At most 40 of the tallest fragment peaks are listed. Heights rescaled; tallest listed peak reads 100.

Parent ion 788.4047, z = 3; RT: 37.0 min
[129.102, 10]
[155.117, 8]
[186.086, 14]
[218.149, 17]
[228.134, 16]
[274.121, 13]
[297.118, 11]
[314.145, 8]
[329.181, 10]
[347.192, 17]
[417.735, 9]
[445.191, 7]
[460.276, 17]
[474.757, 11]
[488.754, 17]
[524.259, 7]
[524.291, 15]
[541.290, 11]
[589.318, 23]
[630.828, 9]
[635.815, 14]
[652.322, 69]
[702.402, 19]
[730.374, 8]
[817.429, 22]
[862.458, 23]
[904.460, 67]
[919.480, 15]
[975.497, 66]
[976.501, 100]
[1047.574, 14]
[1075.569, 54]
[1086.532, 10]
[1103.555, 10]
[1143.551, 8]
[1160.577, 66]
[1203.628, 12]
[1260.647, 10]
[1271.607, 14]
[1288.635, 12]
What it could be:
  (carb)-VMIHQPLGGVQGQASDIEIEAK (confidence 85%)
Share of listed intensity explained: 93%
Protein's organism: Prevotella intermedia
Peak annotations: b9 (976.501) | b5 (652.322) | y8 (904.460) | y9 (975.497) | y11 (1160.577) | b10 (1075.569) | y5 (589.318) | b7 (862.458) | y7 (817.429) | y6 (702.402) | y4 (460.276) | b9²⁺ (488.754) | y2 (218.149) | y3 (347.192) | int(VQ) (228.134) | b8 (919.480) | y12-NH3 (1271.607) | int(QG) (186.086) | a10 (1047.574) | y12-H2O²⁺ (635.815) | b2 (274.121) | y12 (1288.635) | b11 (1203.628) | y10 (1103.555) | b12 (1260.647) | y3-H2O (329.181) | y1-H2O (129.102) | y10-NH3 (1086.532) | b12²⁺ (630.828) | y11-NH3 (1143.551) | b14²⁺ (730.374) | int(QGQ) (314.145) | b4 (524.259) | int(SDIE) (445.191)

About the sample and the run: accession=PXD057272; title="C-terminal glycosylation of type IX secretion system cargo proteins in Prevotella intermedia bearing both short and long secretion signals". The sample derives from Prevotella intermedia ATCC 25611 = DSM 20706. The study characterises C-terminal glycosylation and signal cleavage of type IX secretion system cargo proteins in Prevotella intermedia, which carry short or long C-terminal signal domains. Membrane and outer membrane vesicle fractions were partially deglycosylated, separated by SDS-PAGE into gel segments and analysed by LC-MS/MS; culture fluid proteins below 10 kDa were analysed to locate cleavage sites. Conditions of this sample: strain: ATCC 25611; medium: brain-heart infusion and tryptic soy broth with hemin, vitamin K and cysteine; time: 24 h growth. Digest: trypsin. How were the spectra acquired? On Orbitrap Fusion Lumos, using HCD.